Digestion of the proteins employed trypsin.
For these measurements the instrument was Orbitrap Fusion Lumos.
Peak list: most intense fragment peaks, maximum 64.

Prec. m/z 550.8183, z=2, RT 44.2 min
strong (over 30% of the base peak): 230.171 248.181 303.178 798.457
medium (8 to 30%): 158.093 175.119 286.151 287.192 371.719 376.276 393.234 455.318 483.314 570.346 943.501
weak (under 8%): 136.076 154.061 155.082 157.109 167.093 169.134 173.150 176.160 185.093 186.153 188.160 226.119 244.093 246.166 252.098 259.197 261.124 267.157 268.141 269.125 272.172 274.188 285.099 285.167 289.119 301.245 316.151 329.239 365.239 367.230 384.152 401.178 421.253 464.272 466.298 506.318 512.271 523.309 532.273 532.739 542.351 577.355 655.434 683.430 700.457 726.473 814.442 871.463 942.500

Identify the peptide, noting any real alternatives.
1) [TMT6plex]-GPVSLDQR | high

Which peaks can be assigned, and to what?
y_2 at 303.178; cleaved tag at 230.171; b_6 at 798.457; y_1 at 175.119; b_4 at 570.346; y_2-NH3 at 286.151; b_1 at 287.192; b_3 at 483.314; a_3 at 455.318; y_1-NH3 at 158.093; y_2-H2O at 285.167; b_5 at 683.430; a_5 at 655.434; a_1 at 259.197; a_4 at 542.351; y_1-H2O at 157.109; y_7 at 814.442; int. DQ at 244.093; int. SLD at 316.151; int. PVSLD at 512.271; y_3-NH3 at 401.178

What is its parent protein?
Ubiquitin-like modifier-activating enzyme ATG7 (Atg7, Q9D906), residues 160 to 167.